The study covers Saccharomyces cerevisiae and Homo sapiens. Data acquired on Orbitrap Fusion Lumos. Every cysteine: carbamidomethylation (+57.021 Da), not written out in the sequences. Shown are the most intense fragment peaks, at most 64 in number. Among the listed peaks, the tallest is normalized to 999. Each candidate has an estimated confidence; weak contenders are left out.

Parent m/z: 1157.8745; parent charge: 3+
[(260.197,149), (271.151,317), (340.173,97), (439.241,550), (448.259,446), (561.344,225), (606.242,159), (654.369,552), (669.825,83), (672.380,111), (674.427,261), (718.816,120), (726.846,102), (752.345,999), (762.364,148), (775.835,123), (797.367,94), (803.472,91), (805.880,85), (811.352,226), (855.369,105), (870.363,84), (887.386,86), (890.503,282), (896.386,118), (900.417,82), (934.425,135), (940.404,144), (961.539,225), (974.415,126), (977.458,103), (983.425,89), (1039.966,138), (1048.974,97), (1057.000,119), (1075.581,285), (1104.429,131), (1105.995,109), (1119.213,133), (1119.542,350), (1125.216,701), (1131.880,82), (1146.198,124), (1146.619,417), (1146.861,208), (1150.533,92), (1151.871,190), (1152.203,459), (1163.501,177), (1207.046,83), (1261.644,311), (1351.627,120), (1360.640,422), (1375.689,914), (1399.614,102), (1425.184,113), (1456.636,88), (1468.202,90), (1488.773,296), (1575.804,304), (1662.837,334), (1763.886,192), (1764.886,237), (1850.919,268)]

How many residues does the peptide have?
A total of 32 residues.

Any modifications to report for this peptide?
Yes, it carries phosphorylation on S3.

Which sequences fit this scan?
RNS(+79.97)VSKPQNSEENASTSSINDANASELLGMLK
Conf.: 0.98

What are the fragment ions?
- y2, 260.197
- y4, 448.259
- y5, 561.344
- y6, 674.427
- y7, 803.472
- y8, 890.503
- y9, 961.539
- y10, 1075.581
- y11, 1146.619
- y12, 1261.644
- y13, 1375.689
- y14, 1488.773
- y15, 1575.804
- y16, 1662.837
- y17, 1763.886
- y18, 1850.919
- y26^2+, 1360.640
- y28^2+, 1468.202
- b2, 271.151
- b6, 752.345
- b8, 977.458
- b12^2+, 718.816
- b13^2+, 775.835
- b14^2+, 811.352
- b19^2+, 1048.974
- b20^2+, 1105.995
- b21^2+, 1163.501
- y26-18^2+, 1351.627
- b3-98, 340.173
- b4-98, 439.241
- b5-18, 606.242
- b6-98, 654.369
- b12-98^2+, 669.825
- b13-98^2+, 726.846
- b14-98^2+, 762.364
- b15-98^2+, 805.880
- b16-18^2+, 896.386
- b17-17^2+, 940.404
- b18-18^2+, 983.425
- b19-18^2+, 1039.966
- b20-98^2+, 1057.000
- b23-98^2+, 1207.046
- prec-98^3+, 1125.216
- prec-18^3+, 1151.871
- prec-17^3+, 1152.203
- y17 M+1, 1764.886

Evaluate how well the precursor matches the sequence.
We calculate m/z 1157.8734, so the error is +0.9 ppm.

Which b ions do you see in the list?
b2, b6, b8, b12, b13, b14, b19, b20 and b21.

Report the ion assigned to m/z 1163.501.
m/z 1163.501 corresponds to b21^2+, i.e. the first 21 residues (RNSVSKPQNSEENASTSSIND), charge 2+.

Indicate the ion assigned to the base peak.
m/z 752.345, ion b6, the first 6 residues (RNSVSK), charge 1+.